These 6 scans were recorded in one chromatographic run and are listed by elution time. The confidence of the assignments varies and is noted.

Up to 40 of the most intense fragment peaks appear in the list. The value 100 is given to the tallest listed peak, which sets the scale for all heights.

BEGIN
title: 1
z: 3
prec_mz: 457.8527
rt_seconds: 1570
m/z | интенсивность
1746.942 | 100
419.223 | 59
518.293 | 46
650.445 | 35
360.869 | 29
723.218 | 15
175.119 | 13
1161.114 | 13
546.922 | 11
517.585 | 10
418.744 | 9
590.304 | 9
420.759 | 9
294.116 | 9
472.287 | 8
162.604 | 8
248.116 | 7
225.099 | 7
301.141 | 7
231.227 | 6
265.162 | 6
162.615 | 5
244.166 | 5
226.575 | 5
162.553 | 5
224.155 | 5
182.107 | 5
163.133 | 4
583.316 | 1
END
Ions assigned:
  419.223 y(4)
  518.293 y(5) +V
  225.099 b(2) +SH
  723.218 b(6)
  294.116 b(3)-H3PO4
Proposed peptide: SHS[+79.9663]MEAMVGSQK
Posterior probability: 80%
Lower-ranked matches: S[+79.9663]HSMEAMVGSQK (10%)

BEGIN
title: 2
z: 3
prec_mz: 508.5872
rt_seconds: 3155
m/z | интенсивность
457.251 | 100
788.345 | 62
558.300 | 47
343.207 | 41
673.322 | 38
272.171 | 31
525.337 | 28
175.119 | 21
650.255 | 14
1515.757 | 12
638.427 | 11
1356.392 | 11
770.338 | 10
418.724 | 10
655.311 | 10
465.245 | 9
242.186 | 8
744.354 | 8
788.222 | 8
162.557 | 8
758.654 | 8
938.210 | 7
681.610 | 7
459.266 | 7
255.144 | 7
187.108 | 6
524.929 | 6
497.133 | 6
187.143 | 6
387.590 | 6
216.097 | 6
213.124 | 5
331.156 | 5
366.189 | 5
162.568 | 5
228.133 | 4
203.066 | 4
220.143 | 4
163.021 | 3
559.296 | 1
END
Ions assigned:
  175.119 y(1) +R
  272.171 y(2) +P
  343.207 y(3) +A
  457.251 y(4) +N
  558.300 y(5) +T
  673.322 y(6) +D
  788.345 y(7) +D
  242.186 b(2) +LK
  255.144 y(2)-NH3
  655.311 y(6)-H2O
  770.338 y(7)-H2O
  525.337 b(5)-H3PO4
  638.427 b(6)-H3PO4
  216.097 internal TN
Proposed peptide: LKS[+79.9663]ITLDDTNAPR
Posterior probability: 70%
Lower-ranked matches: LKSIT[+79.9663]LDDTNAPR (30%)

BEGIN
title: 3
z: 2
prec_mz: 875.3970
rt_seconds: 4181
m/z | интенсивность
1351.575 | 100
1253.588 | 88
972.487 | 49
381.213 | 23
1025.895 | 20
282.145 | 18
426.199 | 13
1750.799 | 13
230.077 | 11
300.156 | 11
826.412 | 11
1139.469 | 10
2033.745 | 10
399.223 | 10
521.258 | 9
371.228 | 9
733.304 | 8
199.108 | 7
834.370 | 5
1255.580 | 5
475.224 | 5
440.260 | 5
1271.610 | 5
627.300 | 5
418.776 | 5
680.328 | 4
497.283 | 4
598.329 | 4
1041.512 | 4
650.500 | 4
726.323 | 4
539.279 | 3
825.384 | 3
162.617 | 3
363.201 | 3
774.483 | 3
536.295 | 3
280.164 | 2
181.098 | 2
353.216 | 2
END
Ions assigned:
  440.260 y(4)
  497.283 y(5) +G
  598.329 y(6) +T
  972.487 y(10)
  1351.575 y(13) +PDS[+79.9663]
  199.108 b(2) +TP
  300.156 b(3) +T
  399.223 b(4) +V
  1041.512 y(11)-H3PO4
  521.258 y(11)-H3PO4²⁺
  1253.588 y(13)-H3PO4
  627.300 y(13)-H3PO4²⁺
  181.098 b(2)-H2O
  282.145 b(3)-H2O
  381.213 b(4)-H2O
  680.328 b(7)-H3PO4
  371.228 a(4)
  826.412 parent-H3PO4²⁺
Proposed peptide: TPTVPDS[+79.9663]PGGYTGPPAR
Posterior probability: 99%
Modifications: phosphorylation on S7
Calculated mass: 1748.7771 Da
Mass error: +1.4 ppm
Matched intensity: 72%
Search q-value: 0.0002

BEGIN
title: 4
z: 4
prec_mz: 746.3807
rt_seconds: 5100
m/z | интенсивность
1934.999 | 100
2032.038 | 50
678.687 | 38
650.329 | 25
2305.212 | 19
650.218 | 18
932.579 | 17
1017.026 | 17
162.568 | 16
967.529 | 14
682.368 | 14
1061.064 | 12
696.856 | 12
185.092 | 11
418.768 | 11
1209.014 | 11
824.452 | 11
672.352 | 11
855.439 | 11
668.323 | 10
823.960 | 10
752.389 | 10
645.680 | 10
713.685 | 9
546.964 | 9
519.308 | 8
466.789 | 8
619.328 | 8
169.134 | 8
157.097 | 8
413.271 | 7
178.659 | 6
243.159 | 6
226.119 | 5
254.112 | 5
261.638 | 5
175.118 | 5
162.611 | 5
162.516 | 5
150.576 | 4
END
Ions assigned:
  175.118 y(1) +R
  932.579 y(8)
  466.789 y(8)²⁺
  1934.999 y(17)
  2032.038 y(18) +P
  185.092 b(2) +SP
  668.323 b(7)
  619.328 y(10)-H2O²⁺
  967.529 y(18)-H3PO4²⁺
  157.097 a(2)
Proposed peptide: SPPVAESPVSPPEGPPTTRS[+79.9663]PPTHLLVR
Posterior probability: 45%
Lower-ranked matches: SPPVAESPVSPPEGPPT[+79.9663]TRSPPTHLLVR (5%); SPPVAESPVSPPEGPPTT[+79.9663]RSPPTHLLVR (5%)

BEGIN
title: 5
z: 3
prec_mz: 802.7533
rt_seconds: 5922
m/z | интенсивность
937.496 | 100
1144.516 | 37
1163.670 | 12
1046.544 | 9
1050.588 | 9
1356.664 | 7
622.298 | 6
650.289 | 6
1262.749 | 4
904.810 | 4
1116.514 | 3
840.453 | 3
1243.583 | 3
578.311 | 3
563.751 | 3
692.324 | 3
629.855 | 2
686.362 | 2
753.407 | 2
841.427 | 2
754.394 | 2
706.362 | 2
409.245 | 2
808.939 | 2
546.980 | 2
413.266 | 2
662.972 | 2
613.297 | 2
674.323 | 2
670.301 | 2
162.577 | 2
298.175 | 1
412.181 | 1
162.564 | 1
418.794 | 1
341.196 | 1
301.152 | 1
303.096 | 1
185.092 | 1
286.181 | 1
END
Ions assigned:
  409.245 y(3) +YVK
  753.407 y(7)
  840.453 y(8) +S
  937.496 y(9) +P
  1050.588 y(10) +L
  1163.670 y(11) +L
  1262.749 y(12) +V
  185.092 b(2) +SP
  341.196 b(3) +R
  1144.516 b(11)
  1243.583 b(12) +V
  622.298 b(12)²⁺
  1356.664 b(13) +L
  808.939 y(16)-NH3²⁺
  578.311 b(6)-H3PO4
  1046.544 b(11)-H3PO4
  563.751 b(11)-H2O²⁺
  613.297 b(12)-H2O²⁺
  629.855 b(13)-H3PO4²⁺
  298.175 internal LPS
  301.152 internal SNV
Proposed peptide: SPRPAS[+79.9663]PASNVVLLPSGSTVYVK
Posterior probability: 70%
Lower-ranked matches: SPRPASPAS[+79.9663]NVVLLPSGSTVYVK (15%)

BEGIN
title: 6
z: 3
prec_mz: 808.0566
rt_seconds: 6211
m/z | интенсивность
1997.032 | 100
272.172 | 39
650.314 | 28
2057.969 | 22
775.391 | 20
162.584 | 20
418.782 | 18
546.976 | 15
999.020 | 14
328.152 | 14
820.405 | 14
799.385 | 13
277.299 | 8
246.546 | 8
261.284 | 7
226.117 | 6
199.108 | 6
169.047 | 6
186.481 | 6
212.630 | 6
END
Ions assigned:
  272.172 y(2) +PR
  199.108 b(2) +TP
  328.152 b(3) +E
  820.405 b(8)
  1997.032 y(18)-H3PO4
  999.020 y(18)-H3PO4²⁺
  775.391 parent-H3PO4³⁺
  226.117 internal PQ
Proposed peptide: TPEPQGPIIVDITSDKEYS[+79.9663]PR
Posterior probability: 55%

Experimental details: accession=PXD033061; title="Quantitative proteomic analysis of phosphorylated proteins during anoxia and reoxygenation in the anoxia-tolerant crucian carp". The sample comes from Carassius carassius. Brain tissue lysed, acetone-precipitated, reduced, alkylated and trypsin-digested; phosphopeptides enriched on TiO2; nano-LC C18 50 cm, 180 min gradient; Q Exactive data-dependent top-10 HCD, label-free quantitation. Sample details: material: brain; extract: phosphopeptides (TiO2 enrichment). Protease: trypsin. Instrument used: Q Exactive.